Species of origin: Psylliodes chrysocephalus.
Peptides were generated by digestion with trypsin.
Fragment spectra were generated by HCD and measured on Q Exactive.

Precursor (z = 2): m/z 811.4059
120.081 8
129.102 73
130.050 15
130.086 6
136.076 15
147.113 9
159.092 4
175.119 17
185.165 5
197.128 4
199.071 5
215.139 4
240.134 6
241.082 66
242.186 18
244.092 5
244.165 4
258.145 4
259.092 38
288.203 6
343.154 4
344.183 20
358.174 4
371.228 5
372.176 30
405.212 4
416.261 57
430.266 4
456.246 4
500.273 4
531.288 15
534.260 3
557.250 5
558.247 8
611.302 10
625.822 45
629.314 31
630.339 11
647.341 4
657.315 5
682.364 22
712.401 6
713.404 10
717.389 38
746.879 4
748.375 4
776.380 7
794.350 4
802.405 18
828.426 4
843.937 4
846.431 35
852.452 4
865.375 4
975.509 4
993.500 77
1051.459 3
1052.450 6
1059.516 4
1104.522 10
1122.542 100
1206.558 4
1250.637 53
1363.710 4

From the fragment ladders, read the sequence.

Neutral mass 1620.797 Da (precursor m/z 811.4059, 2+).

y ions, from the C-terminus, starting at water plus a proton (19.018):
y1 175.119: +156.101 = R
y2 288.203: +113.084 = L/I
y? 416.261: +128.058 = a gap that may be Q, or A + G (this step gives no order)
y? 531.288: +115.027 = D
y? 717.389: +186.101 = a gap that may be S + V (this step gives no order)
y? 846.431: +129.042 = E
y? 993.500: +147.069 = F
y? 1122.542: +129.042 = E
y? 1250.637: +128.095 = K
y? 1363.710: +113.073 = L/I
Last y ion to whole peptide (MH+): 258.09 = a gap consistent with E + E

Take a proton (1.007) as the start and read the b series from the N-terminus:
b1 130.050: +129.043 = a gap consistent with E
b2 259.092: +129.042 = E
b3 372.176: +113.084 = L/I
b4 500.273: +128.097 = K
b5 629.314: +129.041 = E
b6 776.380: +147.066 = F
b? 1206.558: +430.178 = a stretch that the mass alone does not identify

Partial sequence: <gap 129.043>ELKEFE<gap 186.101>D<gap 128.058>LR. Leu and Ile weigh the same, so both are written L.

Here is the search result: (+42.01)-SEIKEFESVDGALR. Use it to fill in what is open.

- (+42.01)-S: calculated 129.043, observed 129.043
- SV: calculated 186.100, observed 186.101
- GA: calculated 128.059, observed 128.058
Peptide mass: 1620.800 Da (calculated).

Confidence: high
Identified fragments: 120.081 (Imm-F); 130.050 (b1); 175.119 (y1); 240.134 (KE-H2O internal); 241.082 (b2-H2O); 242.186 (IK internal); 244.092 (DGA internal); 258.145 (KE internal); 259.092 (b2); 288.203 (y2); 344.183 (a3); 371.228 (EIK internal); 372.176 (b3); 405.212 (KEF internal); 416.261 (y4); 500.273 (b4); 531.288 (y5); 611.302 (b5-H2O); 625.822 (y11^2+); 629.314 (b5); 682.364 (y12^2+); 717.389 (y7); 746.879 (y13^2+); 776.380 (b6); 802.405 (parent-H2O^2+); 828.426 (y8-H2O); 846.431 (y8); 993.500 (y9); 1104.522 (y10-H2O); 1122.542 (y10); 1206.558 (b10); 1250.637 (y11); 1363.710 (y12)